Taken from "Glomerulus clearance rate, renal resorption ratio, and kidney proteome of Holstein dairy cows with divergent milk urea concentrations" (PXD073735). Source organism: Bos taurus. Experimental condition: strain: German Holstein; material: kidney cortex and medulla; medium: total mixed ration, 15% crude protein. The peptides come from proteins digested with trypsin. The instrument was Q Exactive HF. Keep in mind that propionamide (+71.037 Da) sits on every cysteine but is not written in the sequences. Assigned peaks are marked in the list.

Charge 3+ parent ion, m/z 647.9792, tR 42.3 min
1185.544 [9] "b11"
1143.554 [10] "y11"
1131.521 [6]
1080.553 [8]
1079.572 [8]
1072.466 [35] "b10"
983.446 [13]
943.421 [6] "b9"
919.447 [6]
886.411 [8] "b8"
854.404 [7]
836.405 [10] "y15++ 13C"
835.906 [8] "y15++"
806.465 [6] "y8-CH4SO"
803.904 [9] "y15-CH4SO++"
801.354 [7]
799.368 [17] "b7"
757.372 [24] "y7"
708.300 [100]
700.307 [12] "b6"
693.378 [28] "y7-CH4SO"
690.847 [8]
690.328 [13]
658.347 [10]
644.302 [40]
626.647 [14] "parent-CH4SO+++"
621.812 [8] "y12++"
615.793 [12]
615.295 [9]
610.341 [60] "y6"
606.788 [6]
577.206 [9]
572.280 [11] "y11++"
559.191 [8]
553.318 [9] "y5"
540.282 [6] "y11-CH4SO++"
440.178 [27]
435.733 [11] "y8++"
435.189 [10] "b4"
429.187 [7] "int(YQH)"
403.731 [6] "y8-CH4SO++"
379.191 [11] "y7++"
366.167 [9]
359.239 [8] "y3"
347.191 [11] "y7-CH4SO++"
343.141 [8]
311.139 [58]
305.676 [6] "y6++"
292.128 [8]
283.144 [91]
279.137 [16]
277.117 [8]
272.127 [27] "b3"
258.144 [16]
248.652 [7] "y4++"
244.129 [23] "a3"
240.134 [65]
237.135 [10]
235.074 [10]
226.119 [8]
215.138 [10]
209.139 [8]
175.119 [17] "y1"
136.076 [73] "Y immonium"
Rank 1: [Formyl]-SGVYQHVSGEIM[Oxidation]GGHAIR (75%); S[Formyl]GVYQHVSGEIM[Oxidation]GGHAIR (5%)
Too few site-determining ions to place the modification firmly.
Observed mass: 1940.916 Da